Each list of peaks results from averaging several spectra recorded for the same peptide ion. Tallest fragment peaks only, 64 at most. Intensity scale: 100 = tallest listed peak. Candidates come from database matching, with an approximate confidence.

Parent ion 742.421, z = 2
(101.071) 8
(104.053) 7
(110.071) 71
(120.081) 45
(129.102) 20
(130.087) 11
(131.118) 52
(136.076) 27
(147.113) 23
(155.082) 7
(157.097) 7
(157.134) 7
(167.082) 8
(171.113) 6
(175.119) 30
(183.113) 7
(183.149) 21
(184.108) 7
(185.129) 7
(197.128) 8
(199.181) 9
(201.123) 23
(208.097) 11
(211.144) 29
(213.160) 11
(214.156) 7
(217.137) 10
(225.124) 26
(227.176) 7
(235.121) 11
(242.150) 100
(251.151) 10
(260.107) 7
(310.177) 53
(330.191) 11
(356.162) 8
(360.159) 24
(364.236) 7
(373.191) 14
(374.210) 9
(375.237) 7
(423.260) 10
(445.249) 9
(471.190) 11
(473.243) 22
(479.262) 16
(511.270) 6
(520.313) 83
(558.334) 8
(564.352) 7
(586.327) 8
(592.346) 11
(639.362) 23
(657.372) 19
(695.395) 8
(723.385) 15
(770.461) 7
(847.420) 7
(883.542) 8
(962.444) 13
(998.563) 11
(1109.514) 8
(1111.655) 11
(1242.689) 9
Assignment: IQMLDLLHPIYK
Confidence: near certain, 99%
PTMs: none; Matched intensity: 64%; Bond coverage: 10 of 11; Protein match: S-adenosylmethionine synthase (metK, P0A817); Protein's organism: Escherichia coli
Labelled peaks:
* 147.113 = y1
* 310.177 = y2
* 423.260 = y3
* 520.313 = y4
* 657.372 = y5
* 770.461 = y6
* 883.542 = y7
* 998.563 = y8
* 1111.655 = y9
* 1242.689 = y10
* 242.150 = b2
* 373.191 = b3
* 129.102 = y1-H2O
* 130.087 = y1-NH3
* 225.124 = b2-NH3
* 356.162 = b3-NH3
* 214.156 = a2
* 183.149 = internal PI-CO
* 199.181 = internal LL-CO
* 211.144 = internal PI
* 227.176 = internal LL
* 235.121 = internal HP
* 251.151 = internal LH
* 260.107 = internal QM
* 360.159 = internal MLD
* 364.236 = internal LLH
* 374.210 = internal PIY
* 473.243 = internal MLDL
* 479.262 = internal DLLH
* 511.270 = internal HPIY
* 101.071 = Imm-Q
* 104.053 = Imm-M
* 110.071 = Imm-H
* 136.076 = Imm-Y

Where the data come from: The sample was taken from Escherichia coli. Tandem mass spectra were obtained by HCD.